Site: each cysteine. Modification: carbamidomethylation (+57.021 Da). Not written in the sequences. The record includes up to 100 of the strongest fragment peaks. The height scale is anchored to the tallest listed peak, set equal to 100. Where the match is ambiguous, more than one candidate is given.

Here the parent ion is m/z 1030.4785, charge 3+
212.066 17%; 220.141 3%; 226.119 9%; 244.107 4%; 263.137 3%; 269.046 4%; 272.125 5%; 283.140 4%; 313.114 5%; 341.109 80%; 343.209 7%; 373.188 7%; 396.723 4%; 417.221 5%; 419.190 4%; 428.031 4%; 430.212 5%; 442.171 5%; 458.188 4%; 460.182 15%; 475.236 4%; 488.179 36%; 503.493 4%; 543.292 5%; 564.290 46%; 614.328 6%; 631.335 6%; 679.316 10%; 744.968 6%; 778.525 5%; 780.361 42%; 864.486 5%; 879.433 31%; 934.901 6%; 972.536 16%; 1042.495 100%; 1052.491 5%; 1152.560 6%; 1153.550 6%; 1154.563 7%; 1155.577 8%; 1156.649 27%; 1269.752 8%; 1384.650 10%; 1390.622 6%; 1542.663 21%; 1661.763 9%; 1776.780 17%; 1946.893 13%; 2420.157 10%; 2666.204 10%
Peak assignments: 417.221 (y4), 564.290 (y5), 679.316 (y6), 780.361 (y7), 879.433 (y8), 1042.495 (y9), 1155.577 (y10), 1384.650 (y12), 1661.763 (y14), 1776.780 (y15), 1946.893 (y17), 212.066 (b3), 341.109 (b4), 488.179 (b5), 313.114 (a4), 460.182 (a5), 226.119 (int. PQ), 263.137 (int. YV), 283.140 (int. GPQ), 373.188 (int. PQF), 430.212 (int. GPQF)
Suggested sequence: GN[-17.0265]GEFIGPQFLAVDNYDNIYVTDFGNAR 0.70 or anything else 0.30
Observed mass: 3088.414 Da

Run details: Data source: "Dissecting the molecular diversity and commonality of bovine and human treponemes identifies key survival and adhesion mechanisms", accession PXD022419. Experimental condition: organism: Treponema phagedenis; material: cell pellet. Proteolysis was carried out with trypsin. The spectra were recorded on Q Exactive.